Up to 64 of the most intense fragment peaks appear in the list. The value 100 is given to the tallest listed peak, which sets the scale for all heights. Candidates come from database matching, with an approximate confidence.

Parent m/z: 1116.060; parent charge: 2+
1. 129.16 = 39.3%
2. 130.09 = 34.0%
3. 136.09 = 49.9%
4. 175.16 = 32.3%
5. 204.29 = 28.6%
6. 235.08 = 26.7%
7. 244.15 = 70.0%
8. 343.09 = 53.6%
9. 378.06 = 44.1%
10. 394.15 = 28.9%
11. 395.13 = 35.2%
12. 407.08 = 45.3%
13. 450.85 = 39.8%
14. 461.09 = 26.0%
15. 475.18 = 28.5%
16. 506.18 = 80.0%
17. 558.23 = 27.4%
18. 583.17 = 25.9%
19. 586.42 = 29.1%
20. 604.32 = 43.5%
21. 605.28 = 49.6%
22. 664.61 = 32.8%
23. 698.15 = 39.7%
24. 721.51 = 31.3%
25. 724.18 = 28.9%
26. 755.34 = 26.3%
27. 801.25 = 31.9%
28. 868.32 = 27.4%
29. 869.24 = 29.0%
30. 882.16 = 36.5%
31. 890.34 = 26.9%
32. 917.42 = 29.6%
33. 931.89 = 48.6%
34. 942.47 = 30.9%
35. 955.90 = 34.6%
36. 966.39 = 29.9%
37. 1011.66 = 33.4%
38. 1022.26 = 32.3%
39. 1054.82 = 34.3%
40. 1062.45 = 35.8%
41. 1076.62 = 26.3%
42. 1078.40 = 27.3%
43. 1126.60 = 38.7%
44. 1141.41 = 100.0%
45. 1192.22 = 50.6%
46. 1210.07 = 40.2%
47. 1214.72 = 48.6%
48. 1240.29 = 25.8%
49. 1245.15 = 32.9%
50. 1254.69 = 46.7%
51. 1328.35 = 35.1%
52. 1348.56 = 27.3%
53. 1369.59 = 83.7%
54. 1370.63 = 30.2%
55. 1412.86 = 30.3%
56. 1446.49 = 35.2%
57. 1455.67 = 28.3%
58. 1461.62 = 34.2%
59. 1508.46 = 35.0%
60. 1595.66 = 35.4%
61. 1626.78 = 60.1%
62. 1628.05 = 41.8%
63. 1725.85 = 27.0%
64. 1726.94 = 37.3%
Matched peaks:
y4 475.18
y5 +E 604.32
y7 +TY 868.32
y10 +SSV 1141.41
y11 +L 1254.69
y12 +D 1369.59
y15 +GSL 1626.78
y16 +V 1725.85
b3 +VYD 378.06
b4 +Q 506.18
b5 +V 605.28
y1-H2O 129.16
y5-H2O 586.42
a2 235.08
imm. Y 136.09
y12 isotope 1370.63
Proposed peptide: VYDQVGSLDLSSVTYENTLK
Confidence: 99%
Modifications: none
Molecular formula: C98H155N23O36
Monoisotopic mass: 2230.1005 Da
Explained intensity: 31%
Backbone bonds with an ion: 9 of 19
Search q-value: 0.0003
Observed mass: 2230.105 Da

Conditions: The sample material stems from Xenopus laevis. Sample conditions: material: egg extract; extract: biotinylated H3.3 N-terminal tail peptide pull-down, streptavidin beads. Enzyme: trypsin. Instrument and fragmentation method: Orbitrap Fusion, HCD. Low-resolution MS/MS; allow 0.5 m/z on fragment masses.